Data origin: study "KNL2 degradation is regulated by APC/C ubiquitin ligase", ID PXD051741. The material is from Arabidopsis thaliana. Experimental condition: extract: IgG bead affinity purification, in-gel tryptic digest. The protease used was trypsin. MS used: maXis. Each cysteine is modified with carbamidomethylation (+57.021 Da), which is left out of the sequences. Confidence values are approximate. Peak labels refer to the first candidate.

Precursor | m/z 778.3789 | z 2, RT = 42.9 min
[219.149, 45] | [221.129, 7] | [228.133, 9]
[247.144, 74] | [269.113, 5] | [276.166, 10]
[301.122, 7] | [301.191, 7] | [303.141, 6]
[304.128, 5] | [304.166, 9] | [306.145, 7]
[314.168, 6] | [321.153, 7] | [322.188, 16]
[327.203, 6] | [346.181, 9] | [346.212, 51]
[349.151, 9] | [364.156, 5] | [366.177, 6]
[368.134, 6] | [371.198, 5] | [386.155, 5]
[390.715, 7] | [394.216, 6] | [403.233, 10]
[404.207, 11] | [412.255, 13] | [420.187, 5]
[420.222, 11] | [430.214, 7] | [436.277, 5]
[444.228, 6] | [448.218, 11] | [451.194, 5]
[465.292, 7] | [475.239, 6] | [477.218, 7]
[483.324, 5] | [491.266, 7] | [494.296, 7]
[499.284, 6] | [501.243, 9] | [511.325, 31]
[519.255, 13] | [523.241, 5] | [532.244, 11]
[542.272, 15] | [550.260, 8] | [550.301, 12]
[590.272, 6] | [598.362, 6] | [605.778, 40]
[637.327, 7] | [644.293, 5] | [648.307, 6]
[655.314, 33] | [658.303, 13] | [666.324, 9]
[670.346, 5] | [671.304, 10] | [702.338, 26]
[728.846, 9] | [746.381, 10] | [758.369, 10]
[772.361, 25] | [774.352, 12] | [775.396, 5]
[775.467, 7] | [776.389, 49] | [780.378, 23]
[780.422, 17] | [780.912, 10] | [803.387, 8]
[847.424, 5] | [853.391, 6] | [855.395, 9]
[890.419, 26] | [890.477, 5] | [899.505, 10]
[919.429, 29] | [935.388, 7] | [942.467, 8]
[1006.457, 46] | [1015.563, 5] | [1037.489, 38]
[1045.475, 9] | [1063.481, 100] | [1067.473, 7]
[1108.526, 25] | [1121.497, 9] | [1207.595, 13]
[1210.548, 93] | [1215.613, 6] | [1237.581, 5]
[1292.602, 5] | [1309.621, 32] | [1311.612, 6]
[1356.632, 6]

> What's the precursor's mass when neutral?
Taking the proton mass 1.00728 off the m/z and then multiplying by 2 gives 1554.743 Da.

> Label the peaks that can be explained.
y(2) +TR (276.166) | y(4) +HE (542.272) | y(5) +E (671.304) | y(6) +T (772.361) | y(7) +F (919.429) | y(8) +S (1006.457) | y(9) +G (1063.481) | y(9)^2 (532.244) | y(10) +F (1210.548) | y(10)^2 (605.778) | y(11) +V (1309.621) | y(11)^2 (655.314) | y(12)^2 +F (728.846) | b(2) +VF (247.144) | b(3) +V (346.212) | b(5) +FG (550.301) | y(9)-H2O (1045.475) | y(9)-H2O^2 (523.241) | y(11)-NH3 (1292.602) | a(2) (219.149) | internal-VFG (304.166) | internal-FVF (394.216)

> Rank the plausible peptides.
VFVFGSFTEHETR [very high]

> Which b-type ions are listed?
b2, b3 and b5.

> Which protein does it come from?
Ubiquitin carboxyl-terminal hydrolase 24 (UBP24, Q9FPS3), residues 6 to 18 (other genes whose proteins hold it: 2).